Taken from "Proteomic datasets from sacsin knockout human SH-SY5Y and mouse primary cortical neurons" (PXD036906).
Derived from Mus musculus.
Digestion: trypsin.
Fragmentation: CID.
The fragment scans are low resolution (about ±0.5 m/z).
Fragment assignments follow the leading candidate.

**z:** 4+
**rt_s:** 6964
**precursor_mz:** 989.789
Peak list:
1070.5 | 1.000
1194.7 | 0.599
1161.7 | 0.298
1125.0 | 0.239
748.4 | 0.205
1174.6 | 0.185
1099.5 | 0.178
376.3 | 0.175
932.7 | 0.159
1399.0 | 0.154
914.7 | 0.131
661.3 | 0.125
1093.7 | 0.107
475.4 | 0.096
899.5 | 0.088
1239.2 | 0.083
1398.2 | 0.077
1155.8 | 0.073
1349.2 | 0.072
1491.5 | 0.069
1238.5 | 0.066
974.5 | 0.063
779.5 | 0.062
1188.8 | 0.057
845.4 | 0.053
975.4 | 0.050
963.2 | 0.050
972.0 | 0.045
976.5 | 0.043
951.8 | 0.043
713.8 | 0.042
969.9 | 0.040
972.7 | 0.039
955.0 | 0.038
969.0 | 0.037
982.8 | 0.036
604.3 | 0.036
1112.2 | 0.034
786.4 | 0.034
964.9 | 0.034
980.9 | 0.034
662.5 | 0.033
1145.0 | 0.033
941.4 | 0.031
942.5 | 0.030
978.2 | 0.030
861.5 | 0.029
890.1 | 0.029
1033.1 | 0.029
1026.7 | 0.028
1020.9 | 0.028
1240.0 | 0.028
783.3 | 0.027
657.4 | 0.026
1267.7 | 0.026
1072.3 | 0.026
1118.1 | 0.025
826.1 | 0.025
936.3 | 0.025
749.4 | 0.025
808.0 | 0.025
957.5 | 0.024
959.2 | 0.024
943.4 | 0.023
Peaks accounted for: 376.3 = y_1; 475.4 = y_2; 661.3 = y_4; 662.5 = y_4 iso1; 748.4 = y_5; 749.4 = y_5 iso1; 861.5 = y_6; 914.7 = b_16²⁺; 1026.7 = b_18²⁺; 1070.5 = b_29³⁺; 1125.0 = b_20²⁺; 1161.7 = y_9; 1174.6 = b_21²⁺; 1239.2 = b_22²⁺; 1491.5 = b_27²⁺
Candidates: {"(+229.16)-VADVSISEVTTLLGNVHSPVVEGYVGENISGEVK(+229.16)": "fairly confident, 90%"}
PTMs: a TMT 6/10/11-plex tag on the N-terminus and a TMT 6/10/11-plex tag on K34; Molecular formula: C169[13C]8H289N41[15N]2O58; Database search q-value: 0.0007; Protein's organism: Mus musculus; Precursor neutral mass: 3955.127 Da; Residues the ladder does not order: V1-V16, H17-S18, P19-V20, G23-V25, G26-E27, G31-E32